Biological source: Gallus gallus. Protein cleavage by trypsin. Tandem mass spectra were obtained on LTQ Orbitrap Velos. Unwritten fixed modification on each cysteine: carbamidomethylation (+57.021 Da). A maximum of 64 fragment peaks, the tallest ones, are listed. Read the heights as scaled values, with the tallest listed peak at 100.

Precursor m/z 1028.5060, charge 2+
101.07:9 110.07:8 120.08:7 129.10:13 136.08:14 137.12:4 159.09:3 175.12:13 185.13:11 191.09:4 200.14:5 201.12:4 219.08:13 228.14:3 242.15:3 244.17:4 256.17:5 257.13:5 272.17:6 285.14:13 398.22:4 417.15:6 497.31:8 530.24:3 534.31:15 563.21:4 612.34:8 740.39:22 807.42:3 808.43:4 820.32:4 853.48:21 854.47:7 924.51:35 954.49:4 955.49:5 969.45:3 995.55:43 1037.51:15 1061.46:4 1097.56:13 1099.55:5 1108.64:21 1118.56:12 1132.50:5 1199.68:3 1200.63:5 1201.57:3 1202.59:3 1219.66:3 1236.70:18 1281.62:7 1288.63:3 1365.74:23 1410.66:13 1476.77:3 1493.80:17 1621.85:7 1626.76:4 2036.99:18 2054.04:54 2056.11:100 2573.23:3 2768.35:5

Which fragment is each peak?
y1 = 185.13, y2 = 256.17, y4 = 497.31, y5 = 612.34, y6 = 740.39, y7 = 853.48, y8 = 924.51, y9 = 995.55, y10 = 1108.64, y11 = 1236.70, y12 = 1365.74, y13 = 1493.80, y14 = 1621.85, b2 = 219.08, b5 = 563.21, b7 = 820.32, b9 = 1061.46, b10 = 1132.50, y13-NH3 = 1476.77, b4-H2O = 417.15, a2 = 191.09, immonium Q = 101.07

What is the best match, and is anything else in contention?
#1 M(+15.99)ASEQQEQLAALQDQLAR(+10.01) (prob. 99%)

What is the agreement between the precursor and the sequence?
Theory gives m/z 1028.5038; the error is then +2.1 ppm.